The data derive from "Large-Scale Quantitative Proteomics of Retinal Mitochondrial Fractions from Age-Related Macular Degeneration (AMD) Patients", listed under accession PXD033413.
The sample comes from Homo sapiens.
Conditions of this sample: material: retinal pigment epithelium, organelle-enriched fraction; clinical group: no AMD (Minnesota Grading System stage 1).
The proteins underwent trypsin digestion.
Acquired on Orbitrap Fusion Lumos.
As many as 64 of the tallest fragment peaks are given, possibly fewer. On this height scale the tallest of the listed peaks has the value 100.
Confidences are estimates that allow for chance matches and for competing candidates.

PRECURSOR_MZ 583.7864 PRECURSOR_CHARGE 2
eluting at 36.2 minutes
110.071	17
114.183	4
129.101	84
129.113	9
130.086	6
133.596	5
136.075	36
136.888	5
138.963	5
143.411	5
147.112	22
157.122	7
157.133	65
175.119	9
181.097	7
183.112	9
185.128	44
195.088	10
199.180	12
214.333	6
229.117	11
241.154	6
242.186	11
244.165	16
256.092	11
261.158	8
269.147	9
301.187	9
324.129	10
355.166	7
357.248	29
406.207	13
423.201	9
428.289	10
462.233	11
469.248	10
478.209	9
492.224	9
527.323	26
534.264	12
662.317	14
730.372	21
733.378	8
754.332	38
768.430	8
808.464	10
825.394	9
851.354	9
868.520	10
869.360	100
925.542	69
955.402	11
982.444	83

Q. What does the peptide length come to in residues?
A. Its length is 10 residues.

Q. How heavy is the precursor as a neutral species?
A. Result 1165.558 Da; calc: (m/z − 1.00728) × 2.

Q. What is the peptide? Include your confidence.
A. ALIDYENSNK, high, 99%

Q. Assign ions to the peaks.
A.
y_1-H2O: 129.101
y_1-NH3: 130.086
immonium Y: 136.075
y_1: 147.112
a_2: 157.133
b_2: 185.128
internal ID: 229.117
y_2: 261.158
y_4: 462.233
y_6: 754.332
y_7-H2O: 851.354
y_7: 869.360
y_8: 982.444

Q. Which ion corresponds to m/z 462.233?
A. m/z 462.233 is due to y_4, that is, the last 4 residues (NSNK), charge 1+.